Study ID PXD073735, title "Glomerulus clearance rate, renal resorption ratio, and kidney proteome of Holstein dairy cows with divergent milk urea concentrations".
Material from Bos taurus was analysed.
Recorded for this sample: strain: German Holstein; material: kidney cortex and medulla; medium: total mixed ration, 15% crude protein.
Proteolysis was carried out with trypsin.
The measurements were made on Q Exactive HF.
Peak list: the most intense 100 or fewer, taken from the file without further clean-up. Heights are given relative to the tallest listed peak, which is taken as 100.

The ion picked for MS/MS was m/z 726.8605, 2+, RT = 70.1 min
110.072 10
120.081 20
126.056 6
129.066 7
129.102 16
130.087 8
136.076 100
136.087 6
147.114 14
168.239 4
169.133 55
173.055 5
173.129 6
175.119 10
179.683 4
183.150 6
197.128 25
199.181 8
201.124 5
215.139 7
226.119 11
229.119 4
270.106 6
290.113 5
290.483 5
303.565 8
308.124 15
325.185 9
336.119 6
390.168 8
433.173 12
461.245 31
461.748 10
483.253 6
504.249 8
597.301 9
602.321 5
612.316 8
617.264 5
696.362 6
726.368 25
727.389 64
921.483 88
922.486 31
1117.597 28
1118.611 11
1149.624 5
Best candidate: N[Deamidated]GYPVPQVTWYK
Match confidence: almost certain, 98%
Close rivals: none
Modifications: deamidation on N1
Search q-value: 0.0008
Order not shown by the fragments: N1-G2, P6-Q7, T9-Y11
Peak assignments: 136.076 is Imm-Y; 921.483 is y7; 169.133 is internal-PV-CO; 922.486 is y7+i; 461.245 is y7^2; 1117.597 is y9; 197.128 is internal-PV; 129.102 is y1-H2O; 308.124 is a3; 147.114 is y1; 433.173 is b4; 226.119 is internal-PQ; 461.748 is y7^2+i; 597.301 is y4; 325.185 is internal-VPQ; 612.316 is internal-PQVTW; 130.087 is y1-NH3; 173.129 is internal-VT-CO; 696.362 is y5; 336.119 is b3; 201.124 is internal-VT; 173.055 is b2